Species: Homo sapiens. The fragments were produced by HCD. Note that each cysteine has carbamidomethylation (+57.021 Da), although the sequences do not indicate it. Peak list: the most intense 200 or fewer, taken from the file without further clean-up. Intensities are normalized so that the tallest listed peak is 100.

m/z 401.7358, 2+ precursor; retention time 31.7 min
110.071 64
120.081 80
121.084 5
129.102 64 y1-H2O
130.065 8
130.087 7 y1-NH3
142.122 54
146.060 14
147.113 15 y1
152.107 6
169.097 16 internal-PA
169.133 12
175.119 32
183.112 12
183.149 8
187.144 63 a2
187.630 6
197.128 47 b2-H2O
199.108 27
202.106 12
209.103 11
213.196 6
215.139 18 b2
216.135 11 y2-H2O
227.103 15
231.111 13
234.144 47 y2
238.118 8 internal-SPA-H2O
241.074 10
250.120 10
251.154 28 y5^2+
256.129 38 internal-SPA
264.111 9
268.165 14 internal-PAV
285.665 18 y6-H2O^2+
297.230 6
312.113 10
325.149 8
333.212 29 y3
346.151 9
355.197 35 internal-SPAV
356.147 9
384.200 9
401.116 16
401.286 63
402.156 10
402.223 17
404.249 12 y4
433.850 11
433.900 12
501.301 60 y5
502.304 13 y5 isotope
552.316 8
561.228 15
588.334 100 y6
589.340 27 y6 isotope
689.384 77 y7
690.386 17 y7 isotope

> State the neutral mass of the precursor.
Multiplying (m/z − 1.00728) by 2 gives a neutral mass of 801.457 Da.

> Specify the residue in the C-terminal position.
Lysine, i.e. K.

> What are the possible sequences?
#1 ITSPAVSK	very high